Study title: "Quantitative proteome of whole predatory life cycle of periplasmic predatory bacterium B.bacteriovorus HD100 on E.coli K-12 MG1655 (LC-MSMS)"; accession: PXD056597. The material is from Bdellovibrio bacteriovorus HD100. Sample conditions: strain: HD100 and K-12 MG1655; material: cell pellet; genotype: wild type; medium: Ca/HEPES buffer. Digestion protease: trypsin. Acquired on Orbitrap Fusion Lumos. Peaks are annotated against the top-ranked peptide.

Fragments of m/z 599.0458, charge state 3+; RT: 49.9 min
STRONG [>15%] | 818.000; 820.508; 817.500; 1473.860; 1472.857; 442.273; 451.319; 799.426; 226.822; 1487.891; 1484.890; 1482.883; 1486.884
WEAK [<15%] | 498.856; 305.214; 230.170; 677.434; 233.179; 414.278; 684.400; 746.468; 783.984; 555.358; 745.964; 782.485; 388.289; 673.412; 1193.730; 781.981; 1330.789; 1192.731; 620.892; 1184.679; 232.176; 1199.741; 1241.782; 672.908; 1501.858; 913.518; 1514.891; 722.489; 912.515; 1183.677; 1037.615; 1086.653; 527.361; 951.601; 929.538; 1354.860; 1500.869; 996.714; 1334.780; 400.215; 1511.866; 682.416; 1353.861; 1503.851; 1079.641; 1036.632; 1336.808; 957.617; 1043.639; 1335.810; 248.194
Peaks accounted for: 305.214 [intact tag], 400.215 [b4++], 414.278 [a1], 442.273 [b1], 451.319 [y1], 498.856 [y3++], 527.361 [a2], 555.358 [b2], 620.892 [y5++], 672.908 [b6++], 673.412 [b6++ 13C], 677.434 [y6++], 684.400 [b3], 799.426 [b4], 912.515 [b5], 913.518 [b5 13C], 996.714 [y3], 1353.861 [y6], 1354.860 [y6 13C]
Peptide call: (tmtpro)-HLEDLK(tmtpro)K(tmtpro), probability 99%
Elemental formula: C63[13C]21H142N14[15N]6O21
Precursor mass error: -1.6 ppm
Explained intensity: 25%
Bonds covered: 6 of 6
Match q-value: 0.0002